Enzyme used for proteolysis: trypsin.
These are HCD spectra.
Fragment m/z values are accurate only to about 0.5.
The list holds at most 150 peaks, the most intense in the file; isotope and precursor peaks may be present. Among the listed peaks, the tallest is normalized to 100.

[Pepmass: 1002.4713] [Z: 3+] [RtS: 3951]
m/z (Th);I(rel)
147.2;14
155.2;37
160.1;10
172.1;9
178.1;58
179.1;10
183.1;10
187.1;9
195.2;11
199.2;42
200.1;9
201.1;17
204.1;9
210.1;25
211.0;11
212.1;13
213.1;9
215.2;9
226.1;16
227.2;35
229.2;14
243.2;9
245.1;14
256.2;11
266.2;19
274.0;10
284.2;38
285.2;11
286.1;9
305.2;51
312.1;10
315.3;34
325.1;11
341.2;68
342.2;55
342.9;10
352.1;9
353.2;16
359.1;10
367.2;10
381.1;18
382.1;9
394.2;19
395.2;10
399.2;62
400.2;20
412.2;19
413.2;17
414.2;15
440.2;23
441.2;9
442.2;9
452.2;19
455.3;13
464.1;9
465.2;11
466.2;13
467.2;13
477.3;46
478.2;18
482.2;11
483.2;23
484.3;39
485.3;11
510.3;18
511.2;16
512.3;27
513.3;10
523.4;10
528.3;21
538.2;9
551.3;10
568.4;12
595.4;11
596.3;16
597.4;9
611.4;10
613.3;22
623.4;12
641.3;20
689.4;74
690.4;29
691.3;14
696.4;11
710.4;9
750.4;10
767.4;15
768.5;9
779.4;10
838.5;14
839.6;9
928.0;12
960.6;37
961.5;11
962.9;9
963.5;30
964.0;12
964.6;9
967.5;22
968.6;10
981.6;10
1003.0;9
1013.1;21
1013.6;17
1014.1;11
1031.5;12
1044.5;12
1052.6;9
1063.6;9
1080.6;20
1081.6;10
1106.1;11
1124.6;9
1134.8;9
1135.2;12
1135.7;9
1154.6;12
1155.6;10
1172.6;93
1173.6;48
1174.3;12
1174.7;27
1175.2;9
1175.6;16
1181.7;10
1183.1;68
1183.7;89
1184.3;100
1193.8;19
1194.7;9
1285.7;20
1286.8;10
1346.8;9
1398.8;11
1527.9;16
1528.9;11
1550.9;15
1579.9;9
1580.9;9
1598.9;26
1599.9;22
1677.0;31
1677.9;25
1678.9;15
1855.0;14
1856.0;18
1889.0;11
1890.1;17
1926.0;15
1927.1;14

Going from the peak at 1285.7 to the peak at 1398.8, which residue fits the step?
Gap of 113.1 observed, consistent with residue mass 113.1 for leucine or isoleucine (L/I).

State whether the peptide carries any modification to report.
No, nothing to report.

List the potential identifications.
{"GPEDLEPGADVAGAQAELLPDRDPDGDGTK": "99%"}

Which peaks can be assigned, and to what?
y1+ 147.2; b2+ 155.2; a3+ 256.2; b3-H2O+ 266.2; b3+ 284.2; y3+ 305.2; b4+ 399.2; b4+ isotope 400.2; y5+ 477.3; y5+ isotope 478.2; a5+ 484.3; b5+ 512.3; b5+ isotope 513.3; b6-H2O+ 623.4; b6+ 641.3; y7+ 689.4; y7+ isotope 690.4; a7+ 710.4; a8+ 767.4; a9+ 838.5; y18++ 928.0; y9+ 960.6; y9+ isotope 961.5; y19++ or b10-H2O+ 963.5; b10+ 981.6; y20++ 1013.1; b11+ 1080.6; b11+ isotope 1081.6; y22++ 1106.1; y23++ 1134.8; y11-H2O+ 1154.6; y11+ 1172.6; y11+ isotope 1173.6; y24++ 1183.1; y12+ 1285.7; y12+ isotope 1286.8; y13+ 1398.8; y14+ 1527.9; y14+ isotope 1528.9; y15+ 1598.9; y15+ isotope 1599.9; y19+ 1926.0; y19+ isotope 1927.1

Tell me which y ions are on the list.
y1, y3, y5, y7, y9, y11, y12, y13, y14, y15, y18, y19, y20, y22, y23 and y24.

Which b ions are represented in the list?
b2, b3, b4, b5, b6, b10 and b11.